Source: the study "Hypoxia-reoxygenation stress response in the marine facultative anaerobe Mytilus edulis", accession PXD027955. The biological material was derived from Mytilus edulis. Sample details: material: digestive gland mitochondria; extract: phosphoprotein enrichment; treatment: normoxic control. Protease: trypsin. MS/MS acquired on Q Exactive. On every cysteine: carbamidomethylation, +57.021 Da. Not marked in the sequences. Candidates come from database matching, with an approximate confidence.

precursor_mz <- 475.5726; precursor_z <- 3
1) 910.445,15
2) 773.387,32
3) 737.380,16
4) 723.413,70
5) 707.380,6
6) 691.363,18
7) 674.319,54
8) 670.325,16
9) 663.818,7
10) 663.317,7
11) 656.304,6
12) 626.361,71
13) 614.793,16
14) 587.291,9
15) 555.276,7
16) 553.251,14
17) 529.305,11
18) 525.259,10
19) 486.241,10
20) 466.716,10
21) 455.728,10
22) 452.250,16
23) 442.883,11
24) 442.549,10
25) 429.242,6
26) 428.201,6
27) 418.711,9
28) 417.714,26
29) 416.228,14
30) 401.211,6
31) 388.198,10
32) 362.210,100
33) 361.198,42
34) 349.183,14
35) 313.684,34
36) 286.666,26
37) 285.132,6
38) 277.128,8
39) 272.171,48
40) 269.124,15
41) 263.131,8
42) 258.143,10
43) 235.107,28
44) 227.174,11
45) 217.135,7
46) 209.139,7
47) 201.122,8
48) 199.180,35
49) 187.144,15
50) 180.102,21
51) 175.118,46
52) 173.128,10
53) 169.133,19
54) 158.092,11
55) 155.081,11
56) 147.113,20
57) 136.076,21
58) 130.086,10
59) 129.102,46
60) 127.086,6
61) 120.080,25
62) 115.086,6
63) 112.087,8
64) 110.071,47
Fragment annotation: 175.118 [y1 +R], 349.183 [y3 +SS], 486.241 [y4 +H], 587.291 [y5 +T], 674.319 [y6 +S], 773.387 [y7 +V], 910.445 [y8 +H], 455.728 [y8++], 614.793 [y11++ +GNF], 663.317 [y12++ +P], 442.549 [y12+++], 158.092 [y1-NH3], 656.304 [y6-H2O], 169.133 [a2], 269.124 [internal-PGN], 553.251 [internal-PGNFH], 110.071 [imm H], 112.087 [imm R-NH3], 120.080 [imm F], 442.883 [y12+++ isotope], 663.818 [y12++ isotope]
Plausible peptides:
- VPGNFHVSTHSSR 99%
Mods: none; Error: +0.2 ppm; Matched intensity: 31%; Bond coverage: 9 of 12; Species: Mytilus edulis; Observed mass: 1423.696 Da; Residues whose order the peaks leave open: G3-F5